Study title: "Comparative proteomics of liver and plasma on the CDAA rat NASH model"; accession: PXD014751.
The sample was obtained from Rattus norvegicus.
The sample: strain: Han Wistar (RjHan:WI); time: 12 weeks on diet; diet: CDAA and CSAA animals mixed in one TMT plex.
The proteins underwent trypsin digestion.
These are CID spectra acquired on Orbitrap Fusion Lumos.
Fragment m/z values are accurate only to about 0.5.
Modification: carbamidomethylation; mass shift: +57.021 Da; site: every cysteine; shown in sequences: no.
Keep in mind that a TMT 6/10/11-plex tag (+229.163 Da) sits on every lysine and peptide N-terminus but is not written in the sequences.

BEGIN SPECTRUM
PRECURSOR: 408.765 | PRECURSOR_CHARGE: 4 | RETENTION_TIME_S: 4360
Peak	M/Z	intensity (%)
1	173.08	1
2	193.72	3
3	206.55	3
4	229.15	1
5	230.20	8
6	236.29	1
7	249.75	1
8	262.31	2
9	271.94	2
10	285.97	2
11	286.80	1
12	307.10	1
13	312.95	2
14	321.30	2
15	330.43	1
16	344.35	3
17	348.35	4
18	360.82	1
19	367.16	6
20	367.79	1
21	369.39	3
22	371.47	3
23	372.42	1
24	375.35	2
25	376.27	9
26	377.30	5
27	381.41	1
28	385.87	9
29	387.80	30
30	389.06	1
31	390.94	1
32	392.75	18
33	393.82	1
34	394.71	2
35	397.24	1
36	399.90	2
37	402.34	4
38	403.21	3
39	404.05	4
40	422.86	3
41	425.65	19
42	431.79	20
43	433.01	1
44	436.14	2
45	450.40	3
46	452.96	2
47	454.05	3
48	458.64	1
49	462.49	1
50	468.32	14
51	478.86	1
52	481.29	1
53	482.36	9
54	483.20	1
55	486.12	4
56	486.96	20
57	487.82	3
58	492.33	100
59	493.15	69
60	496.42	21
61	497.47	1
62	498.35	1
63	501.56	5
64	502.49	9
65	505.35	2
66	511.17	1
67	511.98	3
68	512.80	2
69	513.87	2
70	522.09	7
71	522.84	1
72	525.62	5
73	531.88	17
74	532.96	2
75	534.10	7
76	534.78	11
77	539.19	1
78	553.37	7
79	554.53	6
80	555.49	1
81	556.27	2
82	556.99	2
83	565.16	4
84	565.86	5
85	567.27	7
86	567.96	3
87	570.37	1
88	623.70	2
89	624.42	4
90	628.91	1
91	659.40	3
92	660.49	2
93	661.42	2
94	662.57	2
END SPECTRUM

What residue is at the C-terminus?
It is lysine (K).

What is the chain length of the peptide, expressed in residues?
The peptide is 8 residues long.

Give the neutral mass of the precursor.
It is 1631.031 Da, since (m/z − 1.00728) × 4 gives that value.

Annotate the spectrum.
[(376.27, "y1 +K"), (431.79, "y3 2+ +EK"), (496.42, "y4 2+ +E"), (531.88, "y5 2+ +A"), (385.87, "b5 2+"), (482.36, "b2-NH3"), (483.20, "b2-NH3 isotope")]

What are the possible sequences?
RIAAEEKK (confidence 0.99)

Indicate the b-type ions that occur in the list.
b5.